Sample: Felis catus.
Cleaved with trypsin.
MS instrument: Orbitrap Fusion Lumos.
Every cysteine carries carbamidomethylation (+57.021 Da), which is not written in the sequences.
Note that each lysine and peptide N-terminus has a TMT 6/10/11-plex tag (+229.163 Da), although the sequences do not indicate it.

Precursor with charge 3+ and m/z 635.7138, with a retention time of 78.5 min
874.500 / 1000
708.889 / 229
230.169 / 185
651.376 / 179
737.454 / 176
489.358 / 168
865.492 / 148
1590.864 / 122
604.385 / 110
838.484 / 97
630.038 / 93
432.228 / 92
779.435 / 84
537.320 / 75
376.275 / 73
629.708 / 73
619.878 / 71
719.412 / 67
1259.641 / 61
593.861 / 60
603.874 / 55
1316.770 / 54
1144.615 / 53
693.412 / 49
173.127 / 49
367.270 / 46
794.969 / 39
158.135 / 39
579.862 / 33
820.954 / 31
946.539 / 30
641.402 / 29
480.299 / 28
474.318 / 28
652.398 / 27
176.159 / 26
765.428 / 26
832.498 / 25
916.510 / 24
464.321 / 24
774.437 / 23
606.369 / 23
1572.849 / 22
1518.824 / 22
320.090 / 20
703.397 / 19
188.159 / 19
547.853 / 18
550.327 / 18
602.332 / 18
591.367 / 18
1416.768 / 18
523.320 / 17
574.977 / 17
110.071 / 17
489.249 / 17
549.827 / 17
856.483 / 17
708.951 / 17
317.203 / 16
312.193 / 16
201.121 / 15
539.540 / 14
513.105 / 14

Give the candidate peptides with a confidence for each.
SDGLKNIDDLK (firm, 99%)

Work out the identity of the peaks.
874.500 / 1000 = none
708.889 / 229 = b9 2+
230.169 / 185 = tag ion
651.376 / 179 = b8 2+
737.454 / 176 = y9 2+
489.358 / 168 = y2
865.492 / 148 = none
1590.864 / 122 = none
604.385 / 110 = y3
838.484 / 97 = none
630.038 / 93 = p-NH3 3+
432.228 / 92 = b2
779.435 / 84 = none
537.320 / 75 = b6 2+
376.275 / 73 = y1
629.708 / 73 = p-H2O 3+
619.878 / 71 = none
719.412 / 67 = y4
1259.641 / 61 = none
593.861 / 60 = b7 2+
603.874 / 55 = none
1316.770 / 54 = none
1144.615 / 53 = none
693.412 / 49 = none
173.127 / 49 = none
367.270 / 46 = none
794.969 / 39 = y10 2+
158.135 / 39 = none
579.862 / 33 = none
820.954 / 31 = none
946.539 / 30 = y6
641.402 / 29 = none
480.299 / 28 = b5 2+
474.318 / 28 = none
652.398 / 27 = y7 2+
176.159 / 26 = none
765.428 / 26 = b10 2+
832.498 / 25 = y5
916.510 / 24 = none
464.321 / 24 = none
774.437 / 23 = none
606.369 / 23 = none
1572.849 / 22 = none
1518.824 / 22 = none
320.090 / 20 = none
703.397 / 19 = none
188.159 / 19 = none
547.853 / 18 = none
550.327 / 18 = none
602.332 / 18 = b4
591.367 / 18 = none
1416.768 / 18 = b9
523.320 / 17 = none
574.977 / 17 = none
110.071 / 17 = none
489.249 / 17 = b3
549.827 / 17 = none
856.483 / 17 = none
708.951 / 17 = none
317.203 / 16 = b1
312.193 / 16 = none
201.121 / 15 = none
539.540 / 14 = none
513.105 / 14 = none

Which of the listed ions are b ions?
b1, b2, b3, b4, b5, b6, b7, b8, b9 and b10.

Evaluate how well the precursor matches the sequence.
Taking 635.7135 as the calculated m/z, the error equals +0.4 ppm.

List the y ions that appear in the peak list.
y1, y2, y3, y4, y5, y6, y7, y9 and y10.

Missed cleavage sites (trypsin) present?
The missed-cleavage count is 1, with no cut after K5.